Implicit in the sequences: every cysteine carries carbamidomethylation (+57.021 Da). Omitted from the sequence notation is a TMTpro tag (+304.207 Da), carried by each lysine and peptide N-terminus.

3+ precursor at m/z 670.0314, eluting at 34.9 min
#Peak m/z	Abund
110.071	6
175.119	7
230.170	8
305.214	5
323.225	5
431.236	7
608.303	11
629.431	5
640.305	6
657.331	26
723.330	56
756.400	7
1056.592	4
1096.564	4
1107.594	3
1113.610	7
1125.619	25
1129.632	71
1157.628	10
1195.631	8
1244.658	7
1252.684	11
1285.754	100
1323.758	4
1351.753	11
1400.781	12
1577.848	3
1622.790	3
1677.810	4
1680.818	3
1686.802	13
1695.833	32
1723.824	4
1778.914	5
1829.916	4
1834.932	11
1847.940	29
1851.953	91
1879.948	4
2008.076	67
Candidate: GMDDPKVPEQQR
P(correct): 0.99
Mods: only the fixed ones; Formula: C73[13C]14H144N20[15N]4O27S; Precursor error: +1.0 ppm; Matched intensity: 48%; Cleavages seen: 6 of 11; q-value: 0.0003; Protein: Carnitine O-acetyltransferase (Crat, Q704S8); Protein's organism: Rattus norvegicus; Measured neutral mass: 2007.072 Da; Stretches of unproven order: G1-D3, P5-K6, P8-E9
Fragment assignments: 175.12 [y1], 305.21 [cleaved tag], 431.24 [y3], 608.30 [b3], 629.43 [int(PKV)], 640.31 [y5-NH3], 657.33 [y5], 723.33 [b4], 756.40 [y6], 1252.68 [b6], 1285.75 [y8], 1323.76 [a7], 1351.75 [b7], 1400.78 [y9], 1577.85 [b9], 2008.08 [precursor]

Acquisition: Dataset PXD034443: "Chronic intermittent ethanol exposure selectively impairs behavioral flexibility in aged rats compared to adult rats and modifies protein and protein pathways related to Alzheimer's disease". The analysed material came from Rattus norvegicus. The sample: material: hippocampus; time: young adult (8 weeks old at start); tmt mix: ethanol gavage and water gavage rats; fraction: 20. The sample was digested using trypsin. Data acquired on Q Exactive HF.